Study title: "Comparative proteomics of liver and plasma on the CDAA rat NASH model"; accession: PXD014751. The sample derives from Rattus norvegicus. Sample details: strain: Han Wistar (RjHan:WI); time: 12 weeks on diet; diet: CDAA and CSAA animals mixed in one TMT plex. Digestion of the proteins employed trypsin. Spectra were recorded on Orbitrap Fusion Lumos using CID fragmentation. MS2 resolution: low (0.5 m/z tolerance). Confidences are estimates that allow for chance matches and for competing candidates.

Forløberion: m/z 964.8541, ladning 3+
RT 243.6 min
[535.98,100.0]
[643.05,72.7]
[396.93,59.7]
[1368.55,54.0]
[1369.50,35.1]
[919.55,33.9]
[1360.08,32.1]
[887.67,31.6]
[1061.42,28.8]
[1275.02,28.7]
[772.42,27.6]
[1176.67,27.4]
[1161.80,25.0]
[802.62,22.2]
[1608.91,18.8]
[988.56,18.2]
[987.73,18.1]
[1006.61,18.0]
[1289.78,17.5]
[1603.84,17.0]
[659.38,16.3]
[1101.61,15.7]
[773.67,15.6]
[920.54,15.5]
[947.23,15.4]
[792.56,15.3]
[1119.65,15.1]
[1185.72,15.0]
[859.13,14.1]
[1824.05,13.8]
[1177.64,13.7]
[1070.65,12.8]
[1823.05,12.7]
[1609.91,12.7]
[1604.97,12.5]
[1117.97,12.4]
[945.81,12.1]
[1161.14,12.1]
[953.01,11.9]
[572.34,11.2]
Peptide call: [TMT6plex]-DNISLFSLGIGFDVDYDFLK[TMT6plex]R, probability 99%
Mass error: -2.4 ppm
Share of listed intensity explained: 72%
Backbone bonds with an ion: 14 of 20
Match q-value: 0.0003
Termini: one end was not made by the enzyme
Stretches of unproven order: N2-I3, G11-D13, Y16-D17, F18-K20
Fragment assignments: 396.93 [y(4)(2+)], 572.34 [b(3)], 643.05 [y(8)(2+)], 659.38 [b(4)], 772.42 [b(5)], 792.56 [y(4)], 802.62 [y(11)(2+)], 859.13 [y(12)(2+)], 887.67 [y(13)(2+)], 919.55 [b(6)], 920.54 [b(6) 13C], 987.73 [y(15)(2+)], 988.56 [b(7)-H2O], 1006.61 [b(7)], 1061.42 [y(16)(2+)], 1070.65 [y(6)], 1101.61 [b(8)-H2O], 1117.97 [y(17)(2+)], 1119.65 [b(8)], 1161.14 [y(18)(2+)], 1176.67 [b(9)], 1177.64 [b(9) 13C], 1185.72 [y(7)], 1275.02 [y(20)(2+)], 1289.78 [b(10)], 1360.08 [b(20)(2+)], 1603.84 [y(11)], 1604.97 [y(11) 13C], 1608.91 [b(13)], 1609.91 [b(13) 13C], 1823.05 [b(15)], 1824.05 [b(15) 13C]